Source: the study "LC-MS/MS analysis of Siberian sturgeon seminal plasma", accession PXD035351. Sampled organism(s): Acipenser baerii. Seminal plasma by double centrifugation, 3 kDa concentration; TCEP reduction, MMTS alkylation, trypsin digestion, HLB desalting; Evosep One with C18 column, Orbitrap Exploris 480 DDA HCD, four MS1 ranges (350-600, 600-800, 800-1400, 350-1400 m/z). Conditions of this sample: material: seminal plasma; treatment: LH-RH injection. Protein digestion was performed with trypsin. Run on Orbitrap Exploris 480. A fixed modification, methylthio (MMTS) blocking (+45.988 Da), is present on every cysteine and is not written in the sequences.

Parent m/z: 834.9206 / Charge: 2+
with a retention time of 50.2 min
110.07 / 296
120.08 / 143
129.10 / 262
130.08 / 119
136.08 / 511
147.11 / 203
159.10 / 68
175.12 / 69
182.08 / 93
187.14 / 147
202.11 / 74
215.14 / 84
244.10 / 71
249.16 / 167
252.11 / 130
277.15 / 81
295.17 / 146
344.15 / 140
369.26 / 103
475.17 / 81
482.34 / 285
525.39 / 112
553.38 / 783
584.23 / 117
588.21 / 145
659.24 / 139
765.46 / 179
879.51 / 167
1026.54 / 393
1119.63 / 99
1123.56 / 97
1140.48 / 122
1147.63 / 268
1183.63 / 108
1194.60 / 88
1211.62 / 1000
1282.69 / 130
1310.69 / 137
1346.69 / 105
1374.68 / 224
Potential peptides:
- RLVLAPDNM(+15.99)NAYLY (prob. 0.99)
Theoretical neutral mass: 1667.8341 Da
Mass error: -4.5 ppm
Intensity explained: 65%
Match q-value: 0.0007
Measured neutral mass: 1667.827 Da
Peak labels:
- 182.08: y1
- 295.17: y2
- 369.26: b3
- 482.34: b4
- 553.38: b5
- 765.46: b7
- 879.51: b8
- 1026.54: b9
- 1211.62: b11
- 1374.68: b12
- 277.15: y2-H2O
- 1123.56: b10-NH3
- 1147.63: b11-CH4SO
- 1194.60: b11-NH3
- 525.39: a5
- 1183.63: a11
- 1346.69: a12
- 588.21: PDNM(+15.99)N internal
- 659.24: PDNM(+15.99)NA internal
- 136.08: immonium Y